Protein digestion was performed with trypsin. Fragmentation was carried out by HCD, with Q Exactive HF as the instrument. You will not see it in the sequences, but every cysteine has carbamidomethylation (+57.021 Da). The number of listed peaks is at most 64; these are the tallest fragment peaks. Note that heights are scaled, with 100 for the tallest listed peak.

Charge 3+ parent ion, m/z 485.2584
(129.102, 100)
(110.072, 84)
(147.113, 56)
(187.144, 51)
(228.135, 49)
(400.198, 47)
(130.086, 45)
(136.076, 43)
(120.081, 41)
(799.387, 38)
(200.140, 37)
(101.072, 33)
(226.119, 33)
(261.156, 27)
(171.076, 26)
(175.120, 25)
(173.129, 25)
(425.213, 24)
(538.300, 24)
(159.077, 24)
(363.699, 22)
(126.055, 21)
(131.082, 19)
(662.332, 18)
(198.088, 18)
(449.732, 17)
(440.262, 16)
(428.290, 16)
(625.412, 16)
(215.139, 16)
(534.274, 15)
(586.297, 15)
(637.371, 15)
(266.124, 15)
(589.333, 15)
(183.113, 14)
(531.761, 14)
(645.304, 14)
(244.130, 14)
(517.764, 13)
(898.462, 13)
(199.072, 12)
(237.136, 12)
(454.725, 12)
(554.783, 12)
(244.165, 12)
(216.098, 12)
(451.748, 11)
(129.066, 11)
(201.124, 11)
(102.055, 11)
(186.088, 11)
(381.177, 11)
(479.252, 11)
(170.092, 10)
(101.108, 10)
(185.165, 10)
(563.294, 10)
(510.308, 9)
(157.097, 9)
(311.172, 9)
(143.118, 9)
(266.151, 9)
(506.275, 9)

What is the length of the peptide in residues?
12 residues in total.

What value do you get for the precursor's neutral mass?
Taking the proton mass 1.00728 off the m/z and then multiplying by 3 gives 1452.753 Da.

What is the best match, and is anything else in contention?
{"QSLNIVHQCLNK": "99%"}

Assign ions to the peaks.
{"129.102": "y1-H2O", "110.072": "immonium H", "147.113": "y1", "228.135": "int LN", "400.198": "y6^2", "130.086": "y1-NH3", "799.387": "y6", "200.140": "int LN-CO", "101.072": "a1", "261.156": "y2", "173.129": "int SL-CO", "425.213": "b4-H2O", "538.300": "b5-H2O", "131.082": "y2^2", "662.332": "y5", "198.088": "b2-H2O", "449.732": "y7^2", "534.274": "y4", "637.371": "b6-H2O", "266.124": "int HQ", "183.113": "int SL-H2O", "531.761": "b9-H2O^2", "645.304": "y5-NH3", "244.130": "y2-NH3", "898.462": "y7", "199.072": "b2-NH3", "237.136": "int VH", "554.783": "y9-NH3^2", "216.098": "b2", "451.748": "b8-H2O^2", "201.124": "int SL", "479.252": "parent-H2O^3", "101.108": "immonium K", "563.294": "y9^2", "311.172": "b3-H2O", "506.275": "y8^2"}